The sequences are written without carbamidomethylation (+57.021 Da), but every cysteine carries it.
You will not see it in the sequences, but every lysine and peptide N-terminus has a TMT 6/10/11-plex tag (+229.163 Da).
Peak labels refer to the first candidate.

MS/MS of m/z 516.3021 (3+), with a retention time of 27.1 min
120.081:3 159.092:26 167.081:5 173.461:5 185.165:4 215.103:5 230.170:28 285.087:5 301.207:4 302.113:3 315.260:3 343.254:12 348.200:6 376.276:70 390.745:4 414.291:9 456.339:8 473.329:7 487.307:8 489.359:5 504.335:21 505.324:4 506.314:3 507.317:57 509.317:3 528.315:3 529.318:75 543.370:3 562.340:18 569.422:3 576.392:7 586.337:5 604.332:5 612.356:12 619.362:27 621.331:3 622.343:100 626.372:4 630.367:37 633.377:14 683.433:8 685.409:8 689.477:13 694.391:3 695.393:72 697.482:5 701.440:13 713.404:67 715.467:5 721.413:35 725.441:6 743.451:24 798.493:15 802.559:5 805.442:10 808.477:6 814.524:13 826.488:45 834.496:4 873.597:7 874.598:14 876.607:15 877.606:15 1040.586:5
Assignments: 215.103 = internal-VD; 230.170 = tag ion; 301.207 = b1; 376.276 = y1; 414.291 = b2; 507.317 = y2; 529.318 = b3; 604.332 = y3-H2O; 622.343 = y3; 626.372 = b4; 685.409 = a5; 695.393 = b5-H2O; 713.404 = b5; 721.413 = y4; 798.493 = a6; 808.477 = b6-H2O; 826.488 = b6; 834.496 = y5; 1040.586 = b8
Best match: AIDPSLVDMK
ID confidence: 99%
Calculated mass: 1545.8842 Da; Error: +0.2 ppm; Protein match: Calmin (CLMN, Q96JQ2); Residues: 227-236; Organism: Homo sapiens; Stretches of unproven order: none

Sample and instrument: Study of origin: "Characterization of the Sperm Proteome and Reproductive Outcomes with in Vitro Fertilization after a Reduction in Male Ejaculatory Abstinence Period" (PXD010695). Sample species: Homo sapiens. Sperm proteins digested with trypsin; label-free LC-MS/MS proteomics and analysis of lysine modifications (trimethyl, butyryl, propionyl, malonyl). Sample conditions: material: sperm from semen; clinical group: normal. Proteins were subjected to digestion with trypsin. Instrument = Orbitrap Fusion; fragmentation = HCD.